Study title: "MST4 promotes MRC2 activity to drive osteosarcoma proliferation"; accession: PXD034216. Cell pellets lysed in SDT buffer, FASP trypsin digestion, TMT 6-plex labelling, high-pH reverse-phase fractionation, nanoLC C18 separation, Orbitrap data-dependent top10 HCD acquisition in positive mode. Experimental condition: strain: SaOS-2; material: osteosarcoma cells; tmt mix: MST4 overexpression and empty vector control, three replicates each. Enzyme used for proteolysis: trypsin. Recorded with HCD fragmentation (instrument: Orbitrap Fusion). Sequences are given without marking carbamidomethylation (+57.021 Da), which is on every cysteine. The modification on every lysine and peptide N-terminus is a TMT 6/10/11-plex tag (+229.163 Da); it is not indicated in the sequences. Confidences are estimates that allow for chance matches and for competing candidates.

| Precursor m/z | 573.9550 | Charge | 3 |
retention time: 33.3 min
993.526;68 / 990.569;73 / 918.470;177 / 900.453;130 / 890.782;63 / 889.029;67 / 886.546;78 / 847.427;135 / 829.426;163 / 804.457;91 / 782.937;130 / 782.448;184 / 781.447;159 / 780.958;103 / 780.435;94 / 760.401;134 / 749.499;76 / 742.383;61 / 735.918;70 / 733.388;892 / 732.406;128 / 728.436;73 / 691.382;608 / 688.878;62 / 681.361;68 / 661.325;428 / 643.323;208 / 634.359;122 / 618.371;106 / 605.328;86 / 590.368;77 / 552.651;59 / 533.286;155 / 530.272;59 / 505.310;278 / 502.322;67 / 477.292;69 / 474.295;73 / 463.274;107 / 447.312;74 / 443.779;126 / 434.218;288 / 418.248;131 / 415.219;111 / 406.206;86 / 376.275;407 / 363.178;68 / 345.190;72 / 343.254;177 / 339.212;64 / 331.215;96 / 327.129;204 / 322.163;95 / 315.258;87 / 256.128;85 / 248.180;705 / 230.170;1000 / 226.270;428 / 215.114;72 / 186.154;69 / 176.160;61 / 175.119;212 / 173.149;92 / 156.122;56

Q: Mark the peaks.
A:
  175.119 y(1) +R
  363.178 y(3) +MG
  434.218 y(4) +A
  533.286 y(5) +V
  331.215 b(1) +T
  418.248 b(2) +S
  618.371 b(4) +SL
  733.388 b(5) +D
  215.114 y(2)-NH3
  477.292 a(3)
  590.368 a(4)
  230.170 intact tag

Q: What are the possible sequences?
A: TSSLDPNDQVAMGR
Assignment confidence: confident
Lower-ranked matches: none

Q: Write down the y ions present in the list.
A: y1, y3, y4 and y5.

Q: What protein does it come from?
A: Protein AATF (AATF, Q9NY61), residues 476 to 489.